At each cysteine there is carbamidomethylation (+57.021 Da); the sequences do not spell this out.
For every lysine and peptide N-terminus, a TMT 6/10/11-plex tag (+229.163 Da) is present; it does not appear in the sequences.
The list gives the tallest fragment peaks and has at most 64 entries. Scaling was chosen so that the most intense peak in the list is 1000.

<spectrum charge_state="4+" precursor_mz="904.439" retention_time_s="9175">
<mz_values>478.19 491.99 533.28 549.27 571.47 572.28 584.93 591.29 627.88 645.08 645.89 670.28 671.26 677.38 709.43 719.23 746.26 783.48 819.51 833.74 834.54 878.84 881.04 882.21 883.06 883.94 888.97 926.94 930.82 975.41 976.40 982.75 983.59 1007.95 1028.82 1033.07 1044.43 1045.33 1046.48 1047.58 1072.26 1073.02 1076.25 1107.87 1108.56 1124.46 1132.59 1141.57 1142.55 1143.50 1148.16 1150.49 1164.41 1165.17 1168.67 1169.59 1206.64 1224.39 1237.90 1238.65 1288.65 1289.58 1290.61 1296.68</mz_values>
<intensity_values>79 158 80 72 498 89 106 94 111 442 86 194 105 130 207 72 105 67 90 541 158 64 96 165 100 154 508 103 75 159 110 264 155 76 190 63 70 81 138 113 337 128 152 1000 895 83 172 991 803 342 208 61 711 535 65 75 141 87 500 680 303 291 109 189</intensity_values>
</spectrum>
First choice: NM(ox)VTQYWPDREPPPGEAIFPFNIHENDR
Reliability: 0.99
Other contenders: none found
Formula: C160[13C]4H237N42[15N]O48S; Explained intensity: 53%; Bonds covered: 14 of 27; From protein: Importin-8 (IPO8, O15397); Location: 62-89; Organism: Homo sapiens; Precursor neutral mass: 3613.727 Da
Peak labels:
m/z 533.28: y4
m/z 571.47: y9^2
m/z 645.08: y10^2
m/z 670.28: y5
m/z 671.26: y5+i
m/z 783.48: y6
m/z 819.51: b5
m/z 833.74: b11^2
m/z 882.21: b12^2
m/z 926.94: y16^2
m/z 930.82: b13^2
m/z 975.41: y17^2
m/z 1007.95: b15^2
m/z 1044.43: y8
m/z 1072.26: b16^2
m/z 1107.87: b17^2
m/z 1124.46: y9-NH3
m/z 1141.57: y9
m/z 1142.55: y9+i
m/z 1150.49: b7-H2O
m/z 1164.41: b18^2
m/z 1168.67: b7
m/z 1224.39: y21^2
m/z 1237.90: b19^2
m/z 1288.65: y10
m/z 1289.58: y10+i

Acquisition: Taxonomy: Homo sapiens. Conditions of this sample: run type: fraction series; strain: Jurkat; material: cells; health: T-cell acute lymphoblastic leukemia cell line; time: 4 hours; tmt channels: vehicle (DMSO) x3, ALV1 1 µM, ALV2 1 µM; fraction: 3. Peptides were produced with trypsin as the protease. MS2 spectra: CID, acquired on Orbitrap Fusion Lumos. Low-resolution MS/MS; allow 0.5 m/z on fragment masses.